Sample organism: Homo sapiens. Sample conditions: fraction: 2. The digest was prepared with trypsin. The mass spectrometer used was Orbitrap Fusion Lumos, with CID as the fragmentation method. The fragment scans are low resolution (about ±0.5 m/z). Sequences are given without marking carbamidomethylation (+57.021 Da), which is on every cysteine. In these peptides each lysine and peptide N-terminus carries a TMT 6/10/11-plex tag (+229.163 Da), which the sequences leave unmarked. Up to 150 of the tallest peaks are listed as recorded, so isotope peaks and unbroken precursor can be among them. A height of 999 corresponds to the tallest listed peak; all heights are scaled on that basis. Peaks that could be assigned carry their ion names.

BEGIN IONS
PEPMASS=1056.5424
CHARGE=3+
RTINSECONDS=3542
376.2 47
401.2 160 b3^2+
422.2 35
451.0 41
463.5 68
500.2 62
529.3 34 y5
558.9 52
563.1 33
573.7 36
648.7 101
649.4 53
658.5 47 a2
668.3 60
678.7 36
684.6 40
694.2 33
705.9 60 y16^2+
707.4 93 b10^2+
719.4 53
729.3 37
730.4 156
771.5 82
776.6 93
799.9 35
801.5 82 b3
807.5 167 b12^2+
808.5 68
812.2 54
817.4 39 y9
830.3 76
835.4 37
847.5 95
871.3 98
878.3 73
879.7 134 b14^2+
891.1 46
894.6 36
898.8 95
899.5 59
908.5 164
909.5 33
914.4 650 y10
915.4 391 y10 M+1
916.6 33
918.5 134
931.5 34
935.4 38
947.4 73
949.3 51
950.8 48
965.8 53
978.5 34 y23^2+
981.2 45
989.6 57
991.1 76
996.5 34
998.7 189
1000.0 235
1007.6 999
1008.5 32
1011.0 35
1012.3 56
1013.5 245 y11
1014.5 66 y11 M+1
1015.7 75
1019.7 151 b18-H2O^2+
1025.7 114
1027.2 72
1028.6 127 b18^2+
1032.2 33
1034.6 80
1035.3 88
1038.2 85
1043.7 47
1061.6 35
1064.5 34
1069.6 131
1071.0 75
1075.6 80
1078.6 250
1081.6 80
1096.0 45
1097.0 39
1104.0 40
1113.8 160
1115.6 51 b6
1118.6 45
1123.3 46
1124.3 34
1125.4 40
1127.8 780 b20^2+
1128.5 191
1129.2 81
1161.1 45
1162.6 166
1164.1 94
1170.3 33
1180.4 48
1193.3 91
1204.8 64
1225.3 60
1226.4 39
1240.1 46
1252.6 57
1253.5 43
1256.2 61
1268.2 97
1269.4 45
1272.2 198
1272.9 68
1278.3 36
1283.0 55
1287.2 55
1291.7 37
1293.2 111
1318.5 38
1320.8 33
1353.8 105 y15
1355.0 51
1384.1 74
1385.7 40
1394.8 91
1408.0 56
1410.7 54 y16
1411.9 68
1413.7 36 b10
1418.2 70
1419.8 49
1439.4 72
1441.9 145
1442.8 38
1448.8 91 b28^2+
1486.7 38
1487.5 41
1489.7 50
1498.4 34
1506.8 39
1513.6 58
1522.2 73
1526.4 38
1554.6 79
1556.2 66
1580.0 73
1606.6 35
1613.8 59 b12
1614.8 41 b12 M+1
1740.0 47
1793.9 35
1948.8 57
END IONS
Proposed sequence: KVDCPGPGSGAEGSGPGSVVPGSSGVGTPR (prob. 90%)
PTMs: only the fixed ones
Chemical formula: C127[13C]8H221N37[15N]2O46S
Precursor mass error: -0.9 ppm
Matched intensity: 28%
Cleavages seen: 13 of 29
Observed mass: 3166.605 Da